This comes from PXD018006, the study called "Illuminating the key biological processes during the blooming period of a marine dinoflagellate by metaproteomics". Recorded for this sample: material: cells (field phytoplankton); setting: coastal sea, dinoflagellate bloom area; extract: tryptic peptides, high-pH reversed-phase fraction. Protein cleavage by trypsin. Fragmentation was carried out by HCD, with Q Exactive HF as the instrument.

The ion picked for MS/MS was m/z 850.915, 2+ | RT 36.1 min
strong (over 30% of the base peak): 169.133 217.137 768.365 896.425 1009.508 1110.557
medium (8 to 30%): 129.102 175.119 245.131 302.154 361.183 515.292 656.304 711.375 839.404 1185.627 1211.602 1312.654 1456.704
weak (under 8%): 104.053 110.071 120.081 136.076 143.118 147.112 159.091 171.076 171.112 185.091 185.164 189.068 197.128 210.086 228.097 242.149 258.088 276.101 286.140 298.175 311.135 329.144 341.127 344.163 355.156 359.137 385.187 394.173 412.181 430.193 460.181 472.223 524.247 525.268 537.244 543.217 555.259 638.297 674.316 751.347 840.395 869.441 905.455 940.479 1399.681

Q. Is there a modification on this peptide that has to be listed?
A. None to report.

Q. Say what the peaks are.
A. y1 at 175.12 | y3 at 361.18 | y4 at 524.25 | y6 at 768.37 | y7 at 839.40 | y8 at 896.43 | y9 at 1009.51 | y10 at 1110.56 | y11 at 1211.60 | y12 at 1312.65 | y13 at 1399.68 | y14 at 1456.70 | b2 at 245.13 | b3 at 302.15 | y6-NH3 at 751.35 | b5-H2O at 472.22 | b7-H2O at 674.32 | a2 at 217.14 | internal-IG-CO at 143.12 | internal-IG at 171.11 | internal-MG at 189.07 | internal-IGA at 242.15 | internal-MGS-H2O at 258.09 | internal-MGS at 276.10 | immonium M at 104.05 | immonium F at 120.08 | immonium Y at 136.08

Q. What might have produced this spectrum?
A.
#1 IMGSTTTIGAPFYGER - 99%

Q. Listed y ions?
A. y1, y3, y4, y6, y7, y8, y9, y10, y11, y12, y13 and y14.

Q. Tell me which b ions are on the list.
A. b2 and b3.